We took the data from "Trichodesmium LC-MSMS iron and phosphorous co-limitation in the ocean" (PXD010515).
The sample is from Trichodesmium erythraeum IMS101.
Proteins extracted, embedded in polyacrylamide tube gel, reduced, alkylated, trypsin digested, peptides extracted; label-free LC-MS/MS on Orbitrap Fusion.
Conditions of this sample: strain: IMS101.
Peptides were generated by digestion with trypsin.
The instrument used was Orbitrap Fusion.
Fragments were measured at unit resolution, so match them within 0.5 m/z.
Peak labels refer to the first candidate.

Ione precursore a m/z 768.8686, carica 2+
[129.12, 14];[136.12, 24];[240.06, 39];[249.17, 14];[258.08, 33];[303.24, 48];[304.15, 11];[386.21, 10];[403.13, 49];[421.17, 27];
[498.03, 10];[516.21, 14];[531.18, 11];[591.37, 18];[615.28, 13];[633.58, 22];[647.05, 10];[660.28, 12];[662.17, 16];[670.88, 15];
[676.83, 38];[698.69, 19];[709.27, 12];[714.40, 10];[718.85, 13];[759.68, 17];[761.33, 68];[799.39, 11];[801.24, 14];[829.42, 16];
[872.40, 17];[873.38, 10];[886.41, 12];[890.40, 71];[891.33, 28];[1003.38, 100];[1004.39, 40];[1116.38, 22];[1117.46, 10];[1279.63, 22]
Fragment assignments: 303.24 = y2, 660.28 = y5, 761.33 = y6, 890.40 = y7, 1003.38 = y8, 1279.63 = y10, 258.08 = b2, 421.17 = b3, 872.40 = y7-H2O, 240.06 = b2-H2O, 403.13 = b3-H2O, 516.21 = b4-H2O, 759.68 = parent-H2O²⁺, 136.12 = imm(Y), 891.33 = y7 13C, 1004.39 = y8 13C
Putative IDs:
1. EQYIIETQNDQR | 99%
PTMs: none; Monoisotopic mass: 1535.7216 Da; Precursor error: +0.7 ppm; Intensity explained: 63%; Bond coverage: 7 of 11; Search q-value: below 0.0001